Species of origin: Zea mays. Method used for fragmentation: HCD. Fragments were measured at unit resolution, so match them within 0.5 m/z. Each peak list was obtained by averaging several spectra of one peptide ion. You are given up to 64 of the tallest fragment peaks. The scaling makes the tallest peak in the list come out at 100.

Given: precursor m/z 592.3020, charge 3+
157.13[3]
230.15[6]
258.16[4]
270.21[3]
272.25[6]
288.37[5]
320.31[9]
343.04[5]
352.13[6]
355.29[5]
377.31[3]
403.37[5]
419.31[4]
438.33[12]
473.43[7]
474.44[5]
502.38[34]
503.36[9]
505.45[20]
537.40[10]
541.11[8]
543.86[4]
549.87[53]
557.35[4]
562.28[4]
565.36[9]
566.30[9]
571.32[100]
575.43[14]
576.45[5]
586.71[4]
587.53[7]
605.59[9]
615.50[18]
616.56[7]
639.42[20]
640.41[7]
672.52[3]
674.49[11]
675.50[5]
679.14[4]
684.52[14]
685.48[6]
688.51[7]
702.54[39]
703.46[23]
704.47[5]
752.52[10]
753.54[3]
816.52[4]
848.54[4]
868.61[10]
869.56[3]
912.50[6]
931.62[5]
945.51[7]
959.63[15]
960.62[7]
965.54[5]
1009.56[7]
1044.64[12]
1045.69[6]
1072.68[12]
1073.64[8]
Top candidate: RFVVLSPC[+57.0215]LHM[+15.9949]M[+15.9949]PR - 99%
Mods: carbamidomethylation on C8, oxidation on M11 and oxidation on M12; Chemical formula: C77H127N23O19S3; Theoretical neutral mass: 1773.8841 Da; Bond coverage: 9 of 13; Order not shown by the fragments: R1-V3, P7-C8, P13-R14
Identified fragments:
272.25,y2
419.31,y3
566.30,y4
816.52,y6
403.37,b3
502.38,b4
615.50,b5
702.54,b6
959.63,b8
1072.68,b9
605.59,b10 2+
679.14,b11 2+
752.52,b12 2+
684.52,b6-H2O
587.53,a5
674.49,a6
503.36,b4 M+1
616.56,b5 M+1
960.62,b8 M+1